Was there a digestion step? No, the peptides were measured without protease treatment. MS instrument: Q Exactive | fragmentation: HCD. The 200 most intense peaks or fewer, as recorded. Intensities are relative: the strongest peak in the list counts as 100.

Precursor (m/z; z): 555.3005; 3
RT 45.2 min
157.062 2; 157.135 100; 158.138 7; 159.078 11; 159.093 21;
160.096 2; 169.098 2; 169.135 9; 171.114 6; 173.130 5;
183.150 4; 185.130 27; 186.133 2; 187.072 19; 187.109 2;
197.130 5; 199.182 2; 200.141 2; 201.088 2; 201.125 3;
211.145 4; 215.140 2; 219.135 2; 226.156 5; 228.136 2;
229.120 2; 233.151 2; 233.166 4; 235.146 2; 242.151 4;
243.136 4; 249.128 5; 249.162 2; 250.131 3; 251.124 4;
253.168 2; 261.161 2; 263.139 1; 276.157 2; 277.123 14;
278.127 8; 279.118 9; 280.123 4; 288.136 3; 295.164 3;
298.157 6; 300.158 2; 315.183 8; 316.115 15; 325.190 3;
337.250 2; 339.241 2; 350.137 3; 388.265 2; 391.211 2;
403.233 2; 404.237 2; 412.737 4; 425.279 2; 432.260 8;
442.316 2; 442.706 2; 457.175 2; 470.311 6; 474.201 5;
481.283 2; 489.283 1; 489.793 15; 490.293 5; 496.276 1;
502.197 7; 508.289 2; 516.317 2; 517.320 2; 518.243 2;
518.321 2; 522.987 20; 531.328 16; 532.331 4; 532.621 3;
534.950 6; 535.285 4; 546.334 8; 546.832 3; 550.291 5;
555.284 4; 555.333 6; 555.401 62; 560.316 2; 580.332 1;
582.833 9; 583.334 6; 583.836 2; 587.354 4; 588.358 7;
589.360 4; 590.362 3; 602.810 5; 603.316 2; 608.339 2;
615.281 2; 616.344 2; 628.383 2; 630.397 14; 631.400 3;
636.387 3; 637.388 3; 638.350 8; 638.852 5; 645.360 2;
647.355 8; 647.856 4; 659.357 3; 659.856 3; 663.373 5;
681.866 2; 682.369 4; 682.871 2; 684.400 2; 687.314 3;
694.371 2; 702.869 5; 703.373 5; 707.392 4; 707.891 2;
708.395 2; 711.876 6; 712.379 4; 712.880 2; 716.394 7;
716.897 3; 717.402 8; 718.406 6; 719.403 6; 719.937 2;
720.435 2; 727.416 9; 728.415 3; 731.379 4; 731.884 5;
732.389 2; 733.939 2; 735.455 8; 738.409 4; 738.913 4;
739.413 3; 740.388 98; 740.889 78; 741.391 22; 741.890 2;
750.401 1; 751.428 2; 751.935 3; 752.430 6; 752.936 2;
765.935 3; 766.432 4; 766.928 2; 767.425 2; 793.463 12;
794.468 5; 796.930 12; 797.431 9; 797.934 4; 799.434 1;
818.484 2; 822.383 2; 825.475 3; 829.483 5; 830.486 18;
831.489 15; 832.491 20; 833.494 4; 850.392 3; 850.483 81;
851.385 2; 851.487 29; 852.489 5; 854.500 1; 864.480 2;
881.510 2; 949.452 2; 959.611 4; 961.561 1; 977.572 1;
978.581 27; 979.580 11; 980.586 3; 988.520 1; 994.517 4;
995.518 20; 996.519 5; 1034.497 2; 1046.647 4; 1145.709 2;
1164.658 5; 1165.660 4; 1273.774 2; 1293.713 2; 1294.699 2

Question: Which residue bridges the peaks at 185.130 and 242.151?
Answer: Observed difference: 57.021. Matching residue: glycine (G). Residue mass: 57.021.

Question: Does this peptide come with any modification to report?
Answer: No reportable modification.

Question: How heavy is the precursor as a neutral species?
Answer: Taking the proton mass 1.00728 off the m/z and then multiplying by 3 gives 1662.880 Da.

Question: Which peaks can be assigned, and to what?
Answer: 157.14 a2, 740.39 y13 2+, 850.48 y8, 740.89 y13 2+ 13C, 851.49 y8 13C, 185.13 b2, 978.58 y9, 741.39 y13 2+ 13C2, 159.09 W immonium, 187.07 internal-GE, 531.33 y5, 489.79 y9 2+, 316.12 internal-GEE, 630.40 y6, 796.93 y14 2+, 793.46 y7, 979.58 y9 13C, 159.08 internal-GE-CO, 582.83 y10 2+, 797.43 y14 2+ 13C, 647.36 y11 2+, 315.18 internal-WK, 638.35 y11-H2O 2+, 432.26 y4, 158.14 a2 13C, 502.20 internal-GEEW, 171.11 internal-LG, 583.33 y10 2+ 13C, 711.88 y12 2+, 490.29 y9 2+ 13C, 731.88 y13-H2O 2+ 13C, 702.87 y12-H2O 2+, 173.13 internal-IS-CO, 703.37 y12-H2O 2+ 13C, 794.47 y7 13C, 852.49 y8 13C2, 1164.66 y10, 638.85 y11-H2O 2+ 13C, 712.38 y12 2+ 13C, 1165.66 y10 13C, 731.38 y13-H2O 2+, 797.93 y14 2+ 13C2, 242.15 b3, 647.86 y11 2+ 13C, 532.33 y5 13C, 631.40 y6 13C, 201.13 internal-IS, 980.59 y9 13C2, 186.13 b2 13C, 712.88 y12 2+ 13C2, 300.16 internal-LGE, 481.28 y9-NH3 2+, 1034.50 b9, 235.15 internal-YV-CO, 583.84 y10 2+ 13C2, 160.10 W immonium 13C, 1293.71 y11, 732.39 y13-H2O 2+ 13C2, 741.89 y13 2+ 13C3, 276.16 y3, 263.14 internal-YV, 961.56 y9-NH3

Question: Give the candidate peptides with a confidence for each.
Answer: ALGEEWKGYVVRISG
Confidence: 99%

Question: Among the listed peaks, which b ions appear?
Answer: b2, b3 and b9.

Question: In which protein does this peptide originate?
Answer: Small ribosomal subunit protein eS6 (RPS6, P62753), residues 40 to 54.